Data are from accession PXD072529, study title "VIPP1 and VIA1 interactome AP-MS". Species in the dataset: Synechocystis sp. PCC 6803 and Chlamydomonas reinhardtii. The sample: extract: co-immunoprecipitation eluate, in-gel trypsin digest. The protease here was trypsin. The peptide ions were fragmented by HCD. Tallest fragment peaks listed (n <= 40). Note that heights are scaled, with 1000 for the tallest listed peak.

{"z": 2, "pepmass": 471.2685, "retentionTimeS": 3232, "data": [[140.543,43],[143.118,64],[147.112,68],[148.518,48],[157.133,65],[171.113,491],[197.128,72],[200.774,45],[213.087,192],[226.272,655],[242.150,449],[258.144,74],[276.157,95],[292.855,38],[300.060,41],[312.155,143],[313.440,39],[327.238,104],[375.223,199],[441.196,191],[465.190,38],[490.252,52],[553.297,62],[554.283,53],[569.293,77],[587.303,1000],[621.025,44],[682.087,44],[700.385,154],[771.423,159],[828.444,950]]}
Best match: IGALPDVEK
Posterior probability: 99%
Calculated mass: 940.5229 Da | Cleavages seen: 8 of 8 | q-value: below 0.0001 | Observed mass: 940.522 Da | Stretches of unproven order: none
Marked peaks: 143.118: a2, 147.112: y1, 171.113: b2, 213.087: internal-PD, 242.150: b3, 258.144: y2-H2O, 276.157: y2, 312.155: internal-PDV, 375.223: y3, 441.196: internal-PDVE, 490.252: y4, 569.293: y5-H2O, 587.303: y5, 700.385: y6, 771.423: y7, 828.444: y8